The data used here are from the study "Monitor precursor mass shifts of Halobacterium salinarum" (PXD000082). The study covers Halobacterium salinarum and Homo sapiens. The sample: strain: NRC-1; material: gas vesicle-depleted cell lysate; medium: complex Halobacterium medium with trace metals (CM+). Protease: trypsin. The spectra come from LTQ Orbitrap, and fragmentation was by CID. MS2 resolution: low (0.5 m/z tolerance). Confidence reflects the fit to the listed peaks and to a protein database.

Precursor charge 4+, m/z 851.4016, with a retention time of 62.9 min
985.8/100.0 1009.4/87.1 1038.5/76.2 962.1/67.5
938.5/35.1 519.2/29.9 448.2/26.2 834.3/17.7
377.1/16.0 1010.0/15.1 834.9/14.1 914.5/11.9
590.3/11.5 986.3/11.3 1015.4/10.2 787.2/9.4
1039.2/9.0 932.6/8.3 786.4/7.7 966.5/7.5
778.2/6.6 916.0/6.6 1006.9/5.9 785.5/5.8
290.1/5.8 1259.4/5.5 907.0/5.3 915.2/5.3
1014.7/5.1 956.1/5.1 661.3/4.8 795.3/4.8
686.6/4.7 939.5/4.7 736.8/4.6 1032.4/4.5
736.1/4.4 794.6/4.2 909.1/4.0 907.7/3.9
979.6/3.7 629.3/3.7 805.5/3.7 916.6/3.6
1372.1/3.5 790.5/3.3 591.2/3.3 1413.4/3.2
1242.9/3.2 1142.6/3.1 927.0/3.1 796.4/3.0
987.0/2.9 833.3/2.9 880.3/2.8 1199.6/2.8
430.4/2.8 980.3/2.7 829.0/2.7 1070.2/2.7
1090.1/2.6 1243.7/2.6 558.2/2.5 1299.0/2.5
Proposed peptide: ANDEQASTVEDVIVTIEDVQQQAEEAAAASDR
Probability correct: 90%
Other candidates: nothing close
Molecular formula: C138H224N40O60
Calculated mass: 3401.5706 Da
Precursor mass error: +2.0 ppm
Bonds covered: 12 of 31
Species: Halobacterium salinarum
Residues the ladder does not order: A1-Q5, S7-V12, I13-V14, I16-V19, Q20-E25, D31-R32
Assigned peaks: 290.1 y2, 377.1 y3, 448.2 y4, 519.2 y5, 590.3 y6, 661.3 y7, 916.0 y17++, 966.5 y18++, 558.2 b5, 629.3 b6, 1259.4 b12, 787.2 b15++, 1015.4 b19++, 834.3 b16-H2O++, 591.2 y6 isotope